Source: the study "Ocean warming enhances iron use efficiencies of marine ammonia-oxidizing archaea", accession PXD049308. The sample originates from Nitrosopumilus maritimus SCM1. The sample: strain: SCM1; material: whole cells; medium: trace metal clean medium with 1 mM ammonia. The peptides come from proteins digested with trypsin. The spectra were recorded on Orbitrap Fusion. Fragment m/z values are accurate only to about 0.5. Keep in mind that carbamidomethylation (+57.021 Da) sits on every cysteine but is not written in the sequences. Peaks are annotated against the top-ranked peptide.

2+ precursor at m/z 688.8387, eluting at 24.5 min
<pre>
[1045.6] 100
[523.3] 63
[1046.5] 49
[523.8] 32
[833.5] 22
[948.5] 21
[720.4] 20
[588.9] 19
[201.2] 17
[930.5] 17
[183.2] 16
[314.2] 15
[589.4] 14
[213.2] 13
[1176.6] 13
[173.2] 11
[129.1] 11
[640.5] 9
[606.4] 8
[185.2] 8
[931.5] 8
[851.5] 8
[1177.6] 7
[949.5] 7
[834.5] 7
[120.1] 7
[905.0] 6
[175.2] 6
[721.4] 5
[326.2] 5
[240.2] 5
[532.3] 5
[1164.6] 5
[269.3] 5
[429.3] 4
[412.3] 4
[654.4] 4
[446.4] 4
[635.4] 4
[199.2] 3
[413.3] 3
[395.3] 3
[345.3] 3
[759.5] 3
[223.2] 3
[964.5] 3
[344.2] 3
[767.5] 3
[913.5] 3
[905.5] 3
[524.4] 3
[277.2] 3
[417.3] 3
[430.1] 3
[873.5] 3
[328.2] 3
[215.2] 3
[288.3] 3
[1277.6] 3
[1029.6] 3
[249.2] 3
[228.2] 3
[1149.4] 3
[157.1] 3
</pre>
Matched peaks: y1-H2O+ = 157.1, a2+ = 173.2, y1+ = 175.2, b2-H2O+ = 183.2, b2+ = 201.2, y2+ = 288.3, b3-H2O+ = 314.2, y3-NH3+ = 328.2, y3+ = 345.3, b4-NH3+ = 412.3, y7++ = 417.3, y4+ = 446.4, y9++ = 523.3, y10++ = 588.9, y5+ = 606.4, y6+ = 720.4, y6+ isotope = 721.4, y7+ = 833.5, y7+ isotope = 834.5, b8-H2O+ = 913.5, y8-H2O+ = 930.5, y8+ = 948.5, y8+ isotope = 949.5, y9+ = 1045.6, y9+ isotope = 1046.5, y10+ = 1176.6, y10+ isotope = 1177.6, y11+ = 1277.6
Best match: VTMPDINCTGIR
Estimated confidence: 99%
Modified residues: only the fixed ones; Error: +2.9 ppm; Cleavages seen: 11 of 11; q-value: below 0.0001; Protein match: Homoserine dehydrogenase (Nmar_0696, A9A4A3); Protein positions: 236-247; Organism: Nitrosopumilus maritimus; Stretches of unproven order: none